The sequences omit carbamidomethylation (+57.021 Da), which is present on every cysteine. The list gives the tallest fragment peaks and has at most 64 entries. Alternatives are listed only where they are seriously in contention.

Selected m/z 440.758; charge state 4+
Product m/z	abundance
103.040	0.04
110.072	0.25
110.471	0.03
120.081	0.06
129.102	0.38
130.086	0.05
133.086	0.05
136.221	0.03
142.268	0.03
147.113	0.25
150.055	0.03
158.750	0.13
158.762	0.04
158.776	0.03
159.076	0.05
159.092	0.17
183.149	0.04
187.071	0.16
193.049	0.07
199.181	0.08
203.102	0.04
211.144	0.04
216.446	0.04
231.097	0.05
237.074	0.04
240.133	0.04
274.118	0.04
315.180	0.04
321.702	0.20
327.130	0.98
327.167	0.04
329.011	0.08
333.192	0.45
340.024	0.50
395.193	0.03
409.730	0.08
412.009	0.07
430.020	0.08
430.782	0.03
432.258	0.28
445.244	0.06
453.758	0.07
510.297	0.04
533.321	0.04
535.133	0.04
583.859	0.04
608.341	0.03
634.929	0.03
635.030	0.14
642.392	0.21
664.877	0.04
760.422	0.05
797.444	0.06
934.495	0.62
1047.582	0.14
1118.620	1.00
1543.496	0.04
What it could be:
  GVLGTITAVVKTEGRMK (confidence 60%)
Measured neutral mass: 1759.003 Da
Annotated peaks:
129.102 a2
130.086 y1-NH3
147.113 y1
642.392 b7
1047.582 y9
1118.620 y10

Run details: The sample was taken from Homo sapiens. Sample details: strain: HCT116; material: cells; treatment: DSP crosslinking; extract: immunoprecipitation, on-bead tryptic digest. Proteins were digested with trypsin. Spectra were acquired on Q Exactive Plus. Where isotope peaks gave a fragment's charge, it was converted to its singly charged m/z.